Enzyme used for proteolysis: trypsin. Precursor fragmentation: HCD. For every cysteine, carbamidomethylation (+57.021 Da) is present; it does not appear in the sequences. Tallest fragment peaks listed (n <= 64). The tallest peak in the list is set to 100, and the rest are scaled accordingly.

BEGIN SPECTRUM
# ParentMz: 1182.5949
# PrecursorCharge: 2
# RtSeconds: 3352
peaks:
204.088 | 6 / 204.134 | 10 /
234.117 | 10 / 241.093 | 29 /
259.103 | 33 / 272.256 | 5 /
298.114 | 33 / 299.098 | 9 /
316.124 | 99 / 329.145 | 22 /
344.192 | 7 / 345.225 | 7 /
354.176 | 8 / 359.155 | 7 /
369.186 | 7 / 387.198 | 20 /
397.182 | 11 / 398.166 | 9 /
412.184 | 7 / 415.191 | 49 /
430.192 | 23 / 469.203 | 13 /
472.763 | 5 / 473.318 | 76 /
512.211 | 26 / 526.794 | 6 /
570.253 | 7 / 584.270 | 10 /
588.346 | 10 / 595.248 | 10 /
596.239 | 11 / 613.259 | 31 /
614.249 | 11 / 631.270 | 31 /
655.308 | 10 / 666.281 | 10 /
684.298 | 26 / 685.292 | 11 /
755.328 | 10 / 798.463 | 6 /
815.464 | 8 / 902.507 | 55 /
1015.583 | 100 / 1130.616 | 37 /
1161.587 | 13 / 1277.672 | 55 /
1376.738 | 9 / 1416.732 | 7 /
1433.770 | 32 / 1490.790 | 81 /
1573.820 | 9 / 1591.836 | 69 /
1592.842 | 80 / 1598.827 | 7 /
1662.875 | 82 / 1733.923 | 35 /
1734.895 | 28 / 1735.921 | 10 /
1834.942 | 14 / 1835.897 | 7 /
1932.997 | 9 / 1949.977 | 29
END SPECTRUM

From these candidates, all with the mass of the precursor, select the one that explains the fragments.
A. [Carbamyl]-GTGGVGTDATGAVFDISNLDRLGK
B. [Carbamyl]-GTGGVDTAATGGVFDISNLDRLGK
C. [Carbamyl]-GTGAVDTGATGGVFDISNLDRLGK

B fits best. Counting the matched b and y ions gives 13 for A, 20 for B and 14 for C.

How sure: very strong
Annotated peaks:
| m/z | ion |
|---|---|
| 204.134 | y(2) |
| 473.318 | y(4) |
| 588.346 | y(5) |
| 815.464 | y(7) |
| 902.507 | y(8) |
| 1015.583 | y(9) |
| 1130.616 | y(10) |
| 1277.672 | y(11) |
| 1376.738 | y(12) |
| 1433.770 | y(13) |
| 1490.790 | y(14) |
| 1591.836 | y(15) |
| 1662.875 | y(16) |
| 1733.923 | y(17) |
| 1834.942 | y(18) |
| 1949.977 | y(19) |
| 259.103 | b(3) |
| 316.124 | b(4) |
| 415.191 | b(5) |
| 631.270 | b(7) |
| 1416.732 | y(13)-NH3 |
| 1573.820 | y(15)-H2O |
| 241.093 | b(3)-H2O |
| 298.114 | b(4)-H2O |
| 397.182 | b(5)-H2O |
| 512.211 | b(6)-H2O |
| 613.259 | b(7)-H2O |
| 684.298 | b(8)-H2O |
| 755.328 | b(9)-H2O |
| 387.198 | a(5) |
| 329.145 | GGVD internal |
| 359.155 | DTAA internal |
| 430.192 | DISN internal |
| 1592.842 | y(15) iso1 |